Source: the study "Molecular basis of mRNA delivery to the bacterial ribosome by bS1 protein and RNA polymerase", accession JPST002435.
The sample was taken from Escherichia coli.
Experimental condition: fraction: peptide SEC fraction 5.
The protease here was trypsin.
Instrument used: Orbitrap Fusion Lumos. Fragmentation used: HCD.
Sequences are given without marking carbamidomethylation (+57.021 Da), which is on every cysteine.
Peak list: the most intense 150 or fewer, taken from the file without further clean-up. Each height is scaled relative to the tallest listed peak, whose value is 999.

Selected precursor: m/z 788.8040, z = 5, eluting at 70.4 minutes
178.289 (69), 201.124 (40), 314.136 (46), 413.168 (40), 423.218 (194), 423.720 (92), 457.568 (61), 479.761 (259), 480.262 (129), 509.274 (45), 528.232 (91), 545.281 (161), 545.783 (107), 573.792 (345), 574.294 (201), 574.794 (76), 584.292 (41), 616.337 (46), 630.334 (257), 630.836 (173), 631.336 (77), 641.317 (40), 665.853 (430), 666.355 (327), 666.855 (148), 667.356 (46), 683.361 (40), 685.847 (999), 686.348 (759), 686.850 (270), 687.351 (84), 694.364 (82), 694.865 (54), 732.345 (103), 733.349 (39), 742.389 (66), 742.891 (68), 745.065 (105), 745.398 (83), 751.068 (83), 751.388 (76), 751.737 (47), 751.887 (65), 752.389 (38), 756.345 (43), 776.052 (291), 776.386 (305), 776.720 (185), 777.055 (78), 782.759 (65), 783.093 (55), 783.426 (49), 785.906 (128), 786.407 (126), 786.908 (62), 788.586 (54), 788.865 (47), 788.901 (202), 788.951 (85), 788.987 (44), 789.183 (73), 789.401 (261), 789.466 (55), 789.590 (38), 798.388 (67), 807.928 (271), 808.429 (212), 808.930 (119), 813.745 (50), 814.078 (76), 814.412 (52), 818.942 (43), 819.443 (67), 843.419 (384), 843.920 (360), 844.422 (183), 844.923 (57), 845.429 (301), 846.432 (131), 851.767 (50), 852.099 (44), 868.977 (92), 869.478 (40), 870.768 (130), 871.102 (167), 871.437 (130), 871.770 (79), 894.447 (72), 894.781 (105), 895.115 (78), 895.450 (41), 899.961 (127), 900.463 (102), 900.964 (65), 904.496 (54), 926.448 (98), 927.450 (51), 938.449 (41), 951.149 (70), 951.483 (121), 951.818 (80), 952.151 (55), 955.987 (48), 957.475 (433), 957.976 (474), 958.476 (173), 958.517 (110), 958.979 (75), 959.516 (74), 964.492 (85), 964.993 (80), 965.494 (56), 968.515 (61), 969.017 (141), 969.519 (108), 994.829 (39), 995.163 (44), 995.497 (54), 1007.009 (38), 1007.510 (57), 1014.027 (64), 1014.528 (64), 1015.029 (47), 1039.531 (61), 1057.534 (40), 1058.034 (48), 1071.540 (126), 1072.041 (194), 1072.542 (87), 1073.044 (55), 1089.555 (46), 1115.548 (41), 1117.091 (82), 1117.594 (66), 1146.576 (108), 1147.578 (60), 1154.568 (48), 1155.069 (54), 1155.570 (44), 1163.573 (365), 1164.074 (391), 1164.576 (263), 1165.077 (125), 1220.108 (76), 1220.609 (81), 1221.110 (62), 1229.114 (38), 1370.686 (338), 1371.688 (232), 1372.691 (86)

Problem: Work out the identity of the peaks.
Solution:
y5+: 584.292
y6+ +V: 683.361
y7+ +D: 798.388
y8+ +Q: 926.448
y9+ +I: 1039.531
y12+ +PSF: 1370.686
y12++: 685.847
y12+++: 457.568
y13++ +I: 742.389
y14++ +S: 785.906
y15++ +D: 843.419
y16++ +I: 899.961
y17++ +D: 957.475
y18++ +V: 1007.009
y19++ +T: 1057.534
y21++ +PD: 1163.573
y21+++: 776.052
y22++ +L: 1220.108
y22+++: 813.745
y23+++ +N: 851.767
y24+++ +G: 870.768
y25+++ +A: 894.447
y27+++ +GL: 951.149
y28+++ +M: 994.829
b7+: 732.345
b8+ +I: 845.429
b8++: 423.218
b9+ +I: 958.517
b9++: 479.761
b10+ +M: 1089.555
b10++: 545.281
b11+ +G: 1146.576
b11++: 573.792
b12++ +L: 630.334
b13++ +A: 665.853
b14++ +G: 694.364
b15++ +N: 751.388
b16++ +L: 807.928
b19++ +PDT: 964.492
b20++ +V: 1014.027
b21++ +D: 1071.540
b24++ +IDS: 1229.114
y21-H2O++: 1154.568
b3-H2O+: 314.136
b19-NH3++: 955.987
int(TV): 201.124
int(PDTVD): 528.232
int(PDTVDI): 641.317
b8++ 13C: 423.720
b9++ 13C: 480.262
b10++ 13C: 545.783
b11++ 13C: 574.294
b11++ 13C2: 574.794
b12++ 13C: 630.836
b12++ 13C2: 631.336
b13++ 13C: 666.355
b13++ 13C2: 666.855
b13++ 13C3: 667.356
y12++ 13C: 686.348
y12++ 13C2: 686.850
y12++ 13C3: 687.351
b14++ 13C: 694.865
b7+ 13C: 733.349
y13++ 13C: 742.891
b15++ 13C: 751.887
b15++ 13C2: 752.389
y21+++ 13C: 776.386
y21+++ 13C2: 776.720
y21+++ 13C3: 777.055
y14++ 13C: 786.407
y14++ 13C2: 786.908
b16++ 13C: 808.429
b16++ 13C2: 808.930
y22+++ 13C: 814.078
y22+++ 13C2: 814.412
y15++ 13C: 843.920
y15++ 13C2: 844.422
y15++ 13C3: 844.923
b8+ 13C: 846.432
y23+++ 13C: 852.099
y24+++ 13C: 871.102
y24+++ 13C2: 871.437
y24+++ 13C3: 871.770
y25+++ 13C: 894.781
y25+++ 13C2: 895.115
y25+++ 13C3: 895.450
y16++ 13C: 900.463
y16++ 13C2: 900.964
y8+ 13C: 927.450
y27+++ 13C: 951.483
y27+++ 13C2: 951.818
y27+++ 13C3: 952.151
y17++ 13C: 957.976
y17++ 13C2: 958.476
y17++ 13C3: 958.979
b9+ 13C: 959.516
b19++ 13C: 964.993
b19++ 13C2: 965.494
y28+++ 13C: 995.163
y28+++ 13C2: 995.497
y18++ 13C: 1007.510
b20++ 13C: 1014.528
b20++ 13C2: 1015.029
y19++ 13C: 1058.034
b21++ 13C: 1072.041
b21++ 13C2: 1072.542
b21++ 13C3: 1073.044
b11+ 13C: 1147.578
y21-H2O++ 13C: 1155.069
y21-H2O++ 13C2: 1155.570
y21++ 13C: 1164.074
y21++ 13C2: 1164.576
y21++ 13C3: 1165.077
y22++ 13C: 1220.609
y22++ 13C2: 1221.110
y12+ 13C: 1371.688
y12+ 13C2: 1372.691

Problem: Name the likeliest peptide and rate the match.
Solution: GHHTDIAIIMGLAGNLPDTVDIDSIPSFIQDVNTHGR (very high)